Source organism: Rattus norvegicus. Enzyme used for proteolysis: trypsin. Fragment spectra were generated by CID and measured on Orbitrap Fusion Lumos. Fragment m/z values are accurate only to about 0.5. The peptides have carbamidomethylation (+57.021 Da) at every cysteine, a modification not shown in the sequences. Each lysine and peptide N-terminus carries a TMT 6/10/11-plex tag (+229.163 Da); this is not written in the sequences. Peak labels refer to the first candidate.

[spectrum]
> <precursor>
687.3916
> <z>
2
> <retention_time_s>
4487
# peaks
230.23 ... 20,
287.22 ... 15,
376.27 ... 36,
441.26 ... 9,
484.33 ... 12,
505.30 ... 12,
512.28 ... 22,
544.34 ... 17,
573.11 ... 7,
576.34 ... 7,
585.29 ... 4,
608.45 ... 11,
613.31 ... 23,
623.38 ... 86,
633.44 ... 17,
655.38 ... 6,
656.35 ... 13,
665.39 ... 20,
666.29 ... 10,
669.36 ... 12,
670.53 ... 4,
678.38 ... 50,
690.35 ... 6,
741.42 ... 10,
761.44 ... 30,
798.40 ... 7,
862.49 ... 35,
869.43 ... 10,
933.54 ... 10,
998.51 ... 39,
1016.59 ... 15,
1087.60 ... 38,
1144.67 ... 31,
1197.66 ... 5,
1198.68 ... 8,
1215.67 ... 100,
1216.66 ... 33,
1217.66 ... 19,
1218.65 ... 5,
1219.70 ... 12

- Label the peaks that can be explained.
  287.22: b1, 376.27: y1, 441.26: b3, 484.33: a4, 505.30: y2, 512.28: b4, 544.34: y10(2+), 576.34: y3, 585.29: a5, 613.31: b5, 633.44: y4, 656.35: a6, 678.38: prec-18(2+), 690.35: y5, 741.42: b7, 761.44: y6, 798.40: b8, 862.49: y7, 869.43: b9, 933.54: y8, 998.51: b10, 1087.60: y10

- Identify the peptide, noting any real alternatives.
  GPGATAGGAEK (very strong)

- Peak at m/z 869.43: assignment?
  m/z 869.43 is identified as b9, representing the first 9 residues (GPGATAGGA), charge 1+.

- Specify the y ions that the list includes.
  y1, y2, y3, y4, y5, y6, y7, y8 and y10.